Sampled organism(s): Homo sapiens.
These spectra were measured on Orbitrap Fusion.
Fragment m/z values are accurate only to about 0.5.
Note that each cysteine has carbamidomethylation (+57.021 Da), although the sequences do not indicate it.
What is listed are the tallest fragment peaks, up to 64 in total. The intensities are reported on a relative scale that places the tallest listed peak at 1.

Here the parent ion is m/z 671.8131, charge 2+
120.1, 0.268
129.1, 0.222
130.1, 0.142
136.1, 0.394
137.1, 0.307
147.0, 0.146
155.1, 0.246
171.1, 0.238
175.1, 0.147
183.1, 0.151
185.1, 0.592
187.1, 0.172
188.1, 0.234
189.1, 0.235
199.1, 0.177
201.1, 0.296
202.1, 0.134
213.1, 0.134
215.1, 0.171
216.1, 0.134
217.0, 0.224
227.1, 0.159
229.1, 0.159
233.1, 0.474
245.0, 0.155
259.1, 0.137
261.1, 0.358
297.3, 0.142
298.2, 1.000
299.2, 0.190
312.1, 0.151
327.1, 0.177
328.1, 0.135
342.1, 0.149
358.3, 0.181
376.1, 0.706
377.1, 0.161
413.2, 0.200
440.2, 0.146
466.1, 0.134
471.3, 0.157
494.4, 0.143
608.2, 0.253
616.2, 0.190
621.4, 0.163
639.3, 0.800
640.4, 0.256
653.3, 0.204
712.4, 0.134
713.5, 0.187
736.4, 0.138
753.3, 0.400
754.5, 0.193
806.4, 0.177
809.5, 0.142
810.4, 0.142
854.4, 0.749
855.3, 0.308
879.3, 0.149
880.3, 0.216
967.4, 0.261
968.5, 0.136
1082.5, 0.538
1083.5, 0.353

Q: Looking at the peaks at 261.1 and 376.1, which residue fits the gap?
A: Peak-to-peak difference 115.0; matches aspartate (D), residue mass 115.0.

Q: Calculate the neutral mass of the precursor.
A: The calculation (m/z − 1.00728) × 2 returns 1341.612 Da.

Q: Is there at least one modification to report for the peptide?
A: Yes, report a heavy SILAC label on R11.

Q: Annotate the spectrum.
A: y1 at 185.1, a2 at 233.1, b2 at 261.1, y2 at 298.2, b3 at 376.1, b3 M+1 at 377.1, y3 at 413.2, y5 at 639.3, y5 M+1 at 640.4, y6-17 at 736.4, y6 at 753.3, y6 M+1 at 754.5, y7 at 854.4, y7 M+1 at 855.3, y8 at 967.4, y8 M+1 at 968.5, y9 at 1082.5, y9 M+1 at 1083.5

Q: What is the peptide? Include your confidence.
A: MEDLTNPEDIR[+10.0083] (high, 99%)

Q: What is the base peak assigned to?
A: The peak at m/z 298.2 is assigned to y2, which represents the last 2 residues (IR), charge 1+.